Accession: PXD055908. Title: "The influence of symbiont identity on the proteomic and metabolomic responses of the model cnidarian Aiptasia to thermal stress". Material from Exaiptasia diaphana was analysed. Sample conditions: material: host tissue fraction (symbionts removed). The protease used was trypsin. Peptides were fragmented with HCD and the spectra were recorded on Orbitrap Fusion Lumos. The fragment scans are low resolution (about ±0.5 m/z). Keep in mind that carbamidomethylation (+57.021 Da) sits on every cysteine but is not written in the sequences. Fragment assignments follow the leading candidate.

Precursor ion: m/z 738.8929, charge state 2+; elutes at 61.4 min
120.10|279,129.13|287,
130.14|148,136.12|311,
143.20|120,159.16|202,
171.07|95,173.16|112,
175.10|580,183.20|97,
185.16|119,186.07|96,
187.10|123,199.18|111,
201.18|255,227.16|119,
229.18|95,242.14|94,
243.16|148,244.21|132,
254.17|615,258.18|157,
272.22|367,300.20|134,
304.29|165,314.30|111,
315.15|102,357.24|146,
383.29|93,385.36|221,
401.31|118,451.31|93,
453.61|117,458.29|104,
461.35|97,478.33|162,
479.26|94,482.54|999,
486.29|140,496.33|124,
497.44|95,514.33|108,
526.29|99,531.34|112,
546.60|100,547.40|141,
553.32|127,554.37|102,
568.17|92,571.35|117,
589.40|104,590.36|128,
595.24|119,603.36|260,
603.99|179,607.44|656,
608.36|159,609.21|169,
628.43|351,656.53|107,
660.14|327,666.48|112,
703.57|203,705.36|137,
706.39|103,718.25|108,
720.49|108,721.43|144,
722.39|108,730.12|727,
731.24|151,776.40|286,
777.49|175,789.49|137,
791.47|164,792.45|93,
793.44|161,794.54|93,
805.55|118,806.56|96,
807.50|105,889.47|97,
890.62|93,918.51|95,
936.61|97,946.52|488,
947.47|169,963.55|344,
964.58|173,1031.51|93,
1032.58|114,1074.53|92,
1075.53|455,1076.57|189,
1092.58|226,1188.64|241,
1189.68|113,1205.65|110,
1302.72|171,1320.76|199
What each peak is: 175.10 is y1 | 478.33 is y3 | 607.44 is y4 | 722.39 is y5 | 793.44 is y6 | 963.55 is y8 | 482.54 is y8 2+ | 1092.58 is y9 | 1205.65 is y10 | 603.36 is y10 2+ | 660.14 is y11 2+ | 703.57 is y12 2+ | 159.16 is b2 | 272.22 is b3 | 385.36 is b4 | 514.33 is b5 | 571.35 is b6 | 1302.72 is b12 | 314.30 is y2-NH3 | 461.35 is y3-NH3 | 589.40 is y4-H2O | 590.36 is y4-NH3 | 705.36 is y5-NH3 | 776.40 is y6-NH3 | 889.47 is y7-NH3 | 946.52 is y8-NH3 | 1075.53 is y9-NH3 | 1188.64 is y10-NH3 | 254.17 is b3-H2O | 496.33 is b5-H2O | 553.32 is b6-H2O | 666.48 is b7-H2O | 357.24 is a4 | 486.29 is a5 | 730.12 is p-H2O 2+ | 120.10 is imm. F | 608.36 is y4 isotope | 777.49 is y6-NH3 isotope | 794.54 is y6 isotope | 947.47 is y8-NH3 isotope | 964.58 is y8 isotope | 1076.57 is y9-NH3 isotope | 1189.68 is y10-NH3 isotope
Candidate peptides: {"ASILEGLADEFRR": "high"}
Modifications: none
Elemental formula: C64H105N19O21
Calculated mass: 1475.7732 Da
Precursor error: -1.3 ppm
Backbone bonds with an ion: 11 of 12